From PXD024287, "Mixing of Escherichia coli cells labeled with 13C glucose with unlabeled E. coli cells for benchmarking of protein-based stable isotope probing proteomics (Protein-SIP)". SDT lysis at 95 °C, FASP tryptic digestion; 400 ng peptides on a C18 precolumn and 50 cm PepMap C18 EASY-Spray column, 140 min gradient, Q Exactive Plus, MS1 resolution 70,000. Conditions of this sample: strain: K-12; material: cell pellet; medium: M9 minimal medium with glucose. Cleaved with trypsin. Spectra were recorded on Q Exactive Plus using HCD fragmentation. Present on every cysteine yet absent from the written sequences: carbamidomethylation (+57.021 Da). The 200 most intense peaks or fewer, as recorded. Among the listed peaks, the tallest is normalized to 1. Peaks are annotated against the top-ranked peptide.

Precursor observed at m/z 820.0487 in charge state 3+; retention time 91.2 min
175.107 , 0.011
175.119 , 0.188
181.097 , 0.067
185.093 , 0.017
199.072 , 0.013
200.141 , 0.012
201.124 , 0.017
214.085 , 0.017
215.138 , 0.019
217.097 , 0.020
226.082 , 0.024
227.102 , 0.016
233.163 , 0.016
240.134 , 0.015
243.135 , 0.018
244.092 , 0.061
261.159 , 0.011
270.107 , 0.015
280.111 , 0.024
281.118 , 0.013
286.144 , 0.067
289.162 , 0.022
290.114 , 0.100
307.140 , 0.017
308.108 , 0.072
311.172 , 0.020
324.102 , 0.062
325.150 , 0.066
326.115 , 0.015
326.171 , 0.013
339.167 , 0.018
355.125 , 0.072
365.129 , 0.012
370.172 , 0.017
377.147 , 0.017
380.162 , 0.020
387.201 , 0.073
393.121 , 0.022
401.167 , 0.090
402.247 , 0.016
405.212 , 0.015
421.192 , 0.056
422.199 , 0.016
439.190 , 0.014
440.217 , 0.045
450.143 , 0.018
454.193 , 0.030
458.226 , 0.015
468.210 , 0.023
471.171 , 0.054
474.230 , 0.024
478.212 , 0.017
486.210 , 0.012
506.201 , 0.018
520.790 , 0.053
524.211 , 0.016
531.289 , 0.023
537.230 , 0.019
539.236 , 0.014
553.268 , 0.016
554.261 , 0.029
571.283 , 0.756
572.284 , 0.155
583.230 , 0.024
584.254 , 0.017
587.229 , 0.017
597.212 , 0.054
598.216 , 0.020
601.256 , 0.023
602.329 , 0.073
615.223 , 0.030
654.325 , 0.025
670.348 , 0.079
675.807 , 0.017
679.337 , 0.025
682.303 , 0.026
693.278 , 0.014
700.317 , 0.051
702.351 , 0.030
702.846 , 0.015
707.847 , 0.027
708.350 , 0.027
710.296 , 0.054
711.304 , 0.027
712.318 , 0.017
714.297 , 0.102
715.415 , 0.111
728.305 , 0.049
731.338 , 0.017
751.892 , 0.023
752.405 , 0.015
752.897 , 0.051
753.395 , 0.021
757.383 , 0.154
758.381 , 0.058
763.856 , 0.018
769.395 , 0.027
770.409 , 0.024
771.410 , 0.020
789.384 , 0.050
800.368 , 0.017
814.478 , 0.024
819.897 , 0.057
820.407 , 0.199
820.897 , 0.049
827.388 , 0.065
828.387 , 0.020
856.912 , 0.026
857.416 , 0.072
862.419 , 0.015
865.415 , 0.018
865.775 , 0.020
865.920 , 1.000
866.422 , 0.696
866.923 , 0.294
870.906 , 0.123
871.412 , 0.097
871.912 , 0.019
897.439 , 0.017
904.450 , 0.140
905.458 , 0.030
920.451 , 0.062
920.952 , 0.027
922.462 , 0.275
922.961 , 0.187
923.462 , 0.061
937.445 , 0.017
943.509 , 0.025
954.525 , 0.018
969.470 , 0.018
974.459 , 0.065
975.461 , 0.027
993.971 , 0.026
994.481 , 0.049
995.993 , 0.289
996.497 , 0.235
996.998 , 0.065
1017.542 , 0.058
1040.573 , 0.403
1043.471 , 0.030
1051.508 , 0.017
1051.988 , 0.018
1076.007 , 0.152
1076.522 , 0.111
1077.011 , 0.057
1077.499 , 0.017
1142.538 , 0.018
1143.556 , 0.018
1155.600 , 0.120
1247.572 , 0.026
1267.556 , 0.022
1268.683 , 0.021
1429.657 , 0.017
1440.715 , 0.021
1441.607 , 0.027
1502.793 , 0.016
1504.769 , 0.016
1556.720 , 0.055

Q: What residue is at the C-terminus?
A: Arginine [R].

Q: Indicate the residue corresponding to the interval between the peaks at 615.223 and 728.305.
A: Subtraction gives 113.082, which matches the residue mass of leucine or isoleucine (L/I) (113.084).

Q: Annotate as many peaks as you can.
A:
y1 +R: 175.119
y3 +PD: 387.201
y4 +S: 474.230
y5 +P: 571.283
y5(2+): 286.144
y6 +V: 670.348
y7 +S: 757.383
y8 +F: 904.450
y9 +I: 1017.542
y11 +DD: 1247.572
y12(2+) +R: 702.351
y15(2+) +PTE: 865.920
y16(2+) +I: 922.462
y17(2+) +F: 995.993
y18(2+) +C: 1076.007
b5: 615.223
b6 +I: 728.305
b12: 1441.607
y3-NH3: 370.172
y5-H2O: 553.268
y5-NH3: 554.261
y15-H2O(2+): 856.912
y15-NH3(2+): 857.416
b3-H2O: 290.114
b4-H2O: 450.143
b5-H2O: 597.212
b6-H2O: 710.296
a5: 587.229
int. PS: 185.093
int. FI-CO: 233.163
int. FI: 261.159
int. CF-CO: 280.111
int. CF: 308.108
int. YC: 324.102
int. CFI: 421.192
int. YCF: 471.171
int. YCFI: 584.254
int. CFI iso1: 422.199
y5 iso1: 572.284
b5-H2O iso1: 598.216
b6-H2O iso1: 711.304
y7 iso1: 758.381
y15(2+) iso1: 866.422
y15(2+) iso2: 866.923
y8 iso1: 905.458
y16(2+) iso1: 922.961
y16(2+) iso2: 923.462
y17(2+) iso1: 996.497
y17(2+) iso2: 996.998

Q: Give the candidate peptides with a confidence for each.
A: GSYCFIPTERDDIFSVPSPDR
How sure: confident

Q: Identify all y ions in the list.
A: y1, y3, y4, y5, y6, y7, y8, y9, y11, y12, y15, y16, y17 and y18.

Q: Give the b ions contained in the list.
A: b5, b6 and b12.

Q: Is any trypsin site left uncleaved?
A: 1 missed: after R10.

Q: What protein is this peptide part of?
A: Iron(III) enterobactin esterase (fes, P13039), residues 89 to 109.